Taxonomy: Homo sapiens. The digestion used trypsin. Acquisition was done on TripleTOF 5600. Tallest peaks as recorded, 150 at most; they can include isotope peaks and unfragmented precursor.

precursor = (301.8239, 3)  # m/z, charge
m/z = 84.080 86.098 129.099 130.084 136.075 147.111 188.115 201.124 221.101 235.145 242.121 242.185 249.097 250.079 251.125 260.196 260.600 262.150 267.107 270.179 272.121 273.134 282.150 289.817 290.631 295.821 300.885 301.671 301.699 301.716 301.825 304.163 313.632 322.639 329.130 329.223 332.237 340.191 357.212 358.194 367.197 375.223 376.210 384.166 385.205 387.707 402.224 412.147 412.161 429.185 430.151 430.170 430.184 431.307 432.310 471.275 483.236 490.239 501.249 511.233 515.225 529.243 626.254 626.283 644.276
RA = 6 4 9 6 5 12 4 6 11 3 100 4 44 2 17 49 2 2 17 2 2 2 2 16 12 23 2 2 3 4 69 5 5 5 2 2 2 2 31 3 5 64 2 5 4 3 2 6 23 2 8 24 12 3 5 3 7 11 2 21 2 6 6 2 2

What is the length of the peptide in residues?
Peptide length = 7 residues.

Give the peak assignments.
301.825 p³⁺, 375.223 y3, 260.196 y2, 249.097 b2-H2O, 357.212 y3-H2O, 430.170 b3, 295.821 p-H2O³⁺, 412.161 b3-H2O, 511.233 b4-H2O, 267.107 b2, 147.111 y1, 130.084 y1-NH3, 84.080 imm. K-NH3, 529.243 b4, 626.254 b5-H2O, 322.639 b5²⁺, 313.632 b5-H2O²⁺, 136.075 imm. Y, 242.185 y2-H2O, 188.115 y3²⁺, 86.098 imm. L/I, 387.707 y6²⁺, 358.194 y3-NH3, 644.276 b5, 515.225 int HYVD

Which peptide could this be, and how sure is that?
EHYVDLK - 0.99

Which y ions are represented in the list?
y1, y2, y3 and y6.

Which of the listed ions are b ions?
b2, b3, b4 and b5.

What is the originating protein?
Nucleoside diphosphate kinase A (NME1, P15531), residues 50 to 56; the same sequence is also encoded elsewhere (other genes: 1).

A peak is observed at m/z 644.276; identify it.
The ion b5 gives the peak at m/z 644.276; it corresponds to the first 5 residues (EHYVD), charge 1+.